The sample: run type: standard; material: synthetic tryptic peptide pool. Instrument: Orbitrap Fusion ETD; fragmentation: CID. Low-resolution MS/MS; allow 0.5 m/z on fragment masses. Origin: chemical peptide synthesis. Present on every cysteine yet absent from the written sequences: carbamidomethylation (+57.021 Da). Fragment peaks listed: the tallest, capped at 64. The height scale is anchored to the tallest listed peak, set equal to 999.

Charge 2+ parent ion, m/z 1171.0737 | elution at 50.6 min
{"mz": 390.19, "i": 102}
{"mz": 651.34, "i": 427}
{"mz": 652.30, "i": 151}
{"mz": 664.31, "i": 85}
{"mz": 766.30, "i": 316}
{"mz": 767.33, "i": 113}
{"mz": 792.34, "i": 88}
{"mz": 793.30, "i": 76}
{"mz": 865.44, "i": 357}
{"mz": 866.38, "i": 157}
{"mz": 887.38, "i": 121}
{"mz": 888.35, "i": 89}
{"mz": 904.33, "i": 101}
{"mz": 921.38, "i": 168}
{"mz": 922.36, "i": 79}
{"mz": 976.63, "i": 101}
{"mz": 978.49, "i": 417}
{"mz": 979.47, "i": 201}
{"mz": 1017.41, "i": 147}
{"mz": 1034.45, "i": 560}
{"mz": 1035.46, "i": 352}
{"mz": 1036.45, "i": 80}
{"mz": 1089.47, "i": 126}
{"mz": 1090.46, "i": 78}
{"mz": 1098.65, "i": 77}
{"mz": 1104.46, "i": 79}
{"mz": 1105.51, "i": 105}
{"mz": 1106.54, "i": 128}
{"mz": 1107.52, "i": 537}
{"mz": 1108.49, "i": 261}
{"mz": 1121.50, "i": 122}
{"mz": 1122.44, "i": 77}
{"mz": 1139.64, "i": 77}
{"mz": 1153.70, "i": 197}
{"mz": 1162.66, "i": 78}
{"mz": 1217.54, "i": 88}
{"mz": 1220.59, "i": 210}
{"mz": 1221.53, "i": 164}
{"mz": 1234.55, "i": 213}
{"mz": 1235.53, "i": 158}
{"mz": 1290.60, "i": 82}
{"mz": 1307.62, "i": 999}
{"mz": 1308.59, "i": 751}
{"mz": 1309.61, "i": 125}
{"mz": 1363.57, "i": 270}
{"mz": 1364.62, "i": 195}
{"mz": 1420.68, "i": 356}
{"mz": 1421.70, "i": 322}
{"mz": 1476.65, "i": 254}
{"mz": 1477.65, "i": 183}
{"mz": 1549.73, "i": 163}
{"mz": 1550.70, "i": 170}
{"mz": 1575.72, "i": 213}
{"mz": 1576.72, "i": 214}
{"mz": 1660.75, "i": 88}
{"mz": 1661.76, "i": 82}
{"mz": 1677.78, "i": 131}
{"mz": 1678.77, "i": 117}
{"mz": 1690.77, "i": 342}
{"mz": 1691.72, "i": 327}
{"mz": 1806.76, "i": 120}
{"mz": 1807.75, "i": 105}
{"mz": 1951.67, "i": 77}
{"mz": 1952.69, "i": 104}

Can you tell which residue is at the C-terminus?
That is lysine (K).

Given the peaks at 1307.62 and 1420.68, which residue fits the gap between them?
The peaks are 113.06 apart, matching leucine or isoleucine (L/I) with residue mass 113.08.

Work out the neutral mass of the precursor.
Evaluating 2 × (m/z − 1.00728) gives 2340.133 Da.

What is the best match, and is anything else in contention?
KNYEEQEISLEIVDNFWGK
Confidence: 0.99

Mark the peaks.
1307.62 y11, 1308.59 y11 13C, 1034.45 b8, 1107.52 y9, 651.34 y5, 978.49 y8, 865.44 y7, 1420.68 y12, 1035.46 b8 13C, 1690.77 b14, 1691.72 b14 13C, 1421.70 y12 13C, 766.30 y6, 1363.57 b11, 1108.49 y9 13C, 1476.65 b12, 1576.72 b13 13C, 1575.72 b13, 1234.55 b10, 1220.59 y10, 979.47 y8 13C, 1364.62 b11 13C, 1477.65 b12 13C, 1550.70 y13 13C, 921.38 b7, 1221.53 y10 13C, 1549.73 y13, 1235.53 b10 13C, 866.38 y7 13C, 652.30 y5 13C, 1017.41 b8-NH3, 1677.78 y14, 1089.47 y9-H2O, 1121.50 b9, 1806.76 y15, 1678.77 y14 13C, 767.33 y6 13C, 1807.75 y15 13C, 390.19 y3, 904.33 b7-NH3, 976.63 b16^2, 792.34 b6, 1217.54 b10-NH3, 1660.75 y14-NH3, 664.31 b5, 1290.60 y11-NH3, 1661.76 y14-NH3 13C, 1104.46 b9-NH3, 922.36 b7 13C, 1122.44 b9 13C

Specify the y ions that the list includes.
y3, y5, y6, y7, y8, y9, y10, y11, y12, y13, y14 and y15.

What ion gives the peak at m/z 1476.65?
m/z 1476.65 is due to b12, that is, the first 12 residues (KNYEEQEISLEI), charge 1+.

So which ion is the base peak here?
At m/z 1307.62: y11, corresponding to the last 11 residues (SLEIVDNFWGK), charge 1+.